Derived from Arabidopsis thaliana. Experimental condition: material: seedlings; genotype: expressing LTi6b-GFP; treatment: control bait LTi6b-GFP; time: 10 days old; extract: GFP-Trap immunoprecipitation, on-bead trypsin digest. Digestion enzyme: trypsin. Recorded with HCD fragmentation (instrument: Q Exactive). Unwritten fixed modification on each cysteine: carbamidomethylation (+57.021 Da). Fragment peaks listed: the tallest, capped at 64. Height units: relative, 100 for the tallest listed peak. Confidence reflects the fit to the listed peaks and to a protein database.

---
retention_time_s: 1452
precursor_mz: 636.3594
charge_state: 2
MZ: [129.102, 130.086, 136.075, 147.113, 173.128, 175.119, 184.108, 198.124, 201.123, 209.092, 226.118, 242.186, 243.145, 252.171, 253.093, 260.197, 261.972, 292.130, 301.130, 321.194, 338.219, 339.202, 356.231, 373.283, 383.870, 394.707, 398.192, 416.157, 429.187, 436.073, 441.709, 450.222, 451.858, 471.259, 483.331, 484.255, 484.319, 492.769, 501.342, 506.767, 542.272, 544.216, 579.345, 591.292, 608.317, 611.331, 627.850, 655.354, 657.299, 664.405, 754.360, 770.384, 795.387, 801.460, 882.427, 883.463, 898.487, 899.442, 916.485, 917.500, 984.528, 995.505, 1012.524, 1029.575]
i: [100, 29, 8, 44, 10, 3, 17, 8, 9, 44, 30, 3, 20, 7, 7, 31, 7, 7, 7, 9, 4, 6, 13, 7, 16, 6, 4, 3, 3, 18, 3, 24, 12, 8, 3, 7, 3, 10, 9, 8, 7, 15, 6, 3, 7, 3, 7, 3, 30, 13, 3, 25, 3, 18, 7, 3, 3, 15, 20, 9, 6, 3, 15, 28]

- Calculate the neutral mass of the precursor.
  1270.704 Da [(m/z − 1.00728) × 2].

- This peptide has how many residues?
  The peptide has 10 residues.

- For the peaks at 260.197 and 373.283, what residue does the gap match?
  Measured gap 113.086 versus residue mass 113.084: a match to leucine or isoleucine (L/I).

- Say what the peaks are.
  [(147.113, "y1"), (260.197, "y2"), (373.283, "y3"), (501.342, "y4"), (664.405, "y5"), (801.460, "y6"), (916.485, "y7"), (1029.575, "y8"), (579.345, "y9^2"), (243.145, "b2"), (356.231, "b3"), (471.259, "b4"), (608.317, "b5"), (899.442, "b7"), (450.222, "b7^2"), (1012.524, "b8"), (506.767, "b8^2"), (129.102, "y1-H2O"), (130.086, "y1-NH3"), (242.186, "y2-H2O"), (483.331, "y4-H2O"), (484.319, "y4-NH3"), (898.487, "y7-H2O"), (226.118, "b2-NH3"), (338.219, "b3-H2O"), (339.202, "b3-NH3"), (591.292, "b5-NH3"), (754.360, "b6-NH3"), (882.427, "b7-NH3"), (441.709, "b7-NH3^2"), (995.505, "b8-NH3"), (984.528, "a8"), (627.850, "precursor-NH3^2"), (253.093, "internal DH"), (292.130, "internal YQ"), (301.130, "internal HY"), (416.157, "internal DHY"), (429.187, "internal HYQ"), (542.272, "internal HYQI"), (544.216, "internal DHYQ"), (136.075, "Y immonium")]

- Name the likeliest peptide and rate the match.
  1. NKLDHYQILK (very high, 99%)

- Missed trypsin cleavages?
  1, on the C-terminal side of K2.

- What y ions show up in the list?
  y1, y2, y3, y4, y5, y6, y7, y8 and y9.

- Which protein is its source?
  Large ribosomal subunit protein uL23z (RPL23AA, Q8LD46), residues 67 to 76; the same sequence is also encoded elsewhere (other genes: 3).

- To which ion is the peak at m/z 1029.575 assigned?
  Peak m/z 1029.575 -> y8: the last 8 residues (LDHYQILK), charge 1+.